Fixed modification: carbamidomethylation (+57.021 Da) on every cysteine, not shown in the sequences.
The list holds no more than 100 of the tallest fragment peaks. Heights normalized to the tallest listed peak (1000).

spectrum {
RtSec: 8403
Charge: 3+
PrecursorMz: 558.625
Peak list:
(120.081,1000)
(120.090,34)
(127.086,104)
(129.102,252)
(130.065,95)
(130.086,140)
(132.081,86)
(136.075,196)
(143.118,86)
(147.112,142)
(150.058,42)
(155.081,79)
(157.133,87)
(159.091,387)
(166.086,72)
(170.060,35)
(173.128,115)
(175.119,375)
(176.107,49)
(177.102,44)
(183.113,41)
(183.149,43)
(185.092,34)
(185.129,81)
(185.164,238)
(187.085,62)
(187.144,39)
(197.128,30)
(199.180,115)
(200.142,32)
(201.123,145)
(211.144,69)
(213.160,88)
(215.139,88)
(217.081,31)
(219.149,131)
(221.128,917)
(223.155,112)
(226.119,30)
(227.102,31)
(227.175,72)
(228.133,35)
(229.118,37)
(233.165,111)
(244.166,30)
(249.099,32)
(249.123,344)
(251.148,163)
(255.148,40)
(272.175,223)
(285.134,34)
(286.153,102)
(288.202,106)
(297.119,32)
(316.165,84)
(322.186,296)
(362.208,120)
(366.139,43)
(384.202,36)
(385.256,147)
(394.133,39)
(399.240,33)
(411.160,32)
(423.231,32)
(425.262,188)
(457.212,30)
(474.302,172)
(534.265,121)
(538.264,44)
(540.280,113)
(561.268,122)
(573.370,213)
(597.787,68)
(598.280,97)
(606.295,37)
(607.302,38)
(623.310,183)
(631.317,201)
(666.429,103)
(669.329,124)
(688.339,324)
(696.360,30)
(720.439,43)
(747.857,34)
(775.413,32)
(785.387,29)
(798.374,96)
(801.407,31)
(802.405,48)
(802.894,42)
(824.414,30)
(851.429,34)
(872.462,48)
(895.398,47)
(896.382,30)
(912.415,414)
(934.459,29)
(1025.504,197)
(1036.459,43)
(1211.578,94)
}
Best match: LADNFIQALGPPDFR (confident)
Modifications: none
Chemical formula: C77H116N20O22
Matched intensity: 24%
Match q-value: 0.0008
Protein: Leucine-rich repeat and fibronectin type-III domain-containing protein 4 (Lrfn4, Q80XU8)
Organism: Mus musculus
Observed mass: 1672.853 Da
Fragment annotation:
y(1)	175.12
y(2)	322.19
y(4)	534.27
y(5)	631.32
y(5)(2+)	316.17
y(6)	688.34
y(8)	872.46
b(2)	185.13
b(5)	561.27
b(7)	802.41
b(7)-17	785.39
a(2)	157.13
imm(F)	120.08

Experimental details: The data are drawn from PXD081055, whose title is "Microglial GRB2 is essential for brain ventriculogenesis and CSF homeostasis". The sample was obtained from Mus musculus. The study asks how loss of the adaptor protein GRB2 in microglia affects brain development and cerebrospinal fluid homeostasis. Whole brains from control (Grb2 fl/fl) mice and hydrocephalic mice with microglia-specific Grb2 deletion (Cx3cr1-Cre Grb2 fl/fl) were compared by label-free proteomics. Sample conditions: material: whole brain; genotype: microglia-specific Grb2 knockout (Cx3cr1-Cre Grb2 fl/fl); health: hydrocephalus. Enzyme: trypsin. Which instrument and fragmentation? Q Exactive Plus and HCD.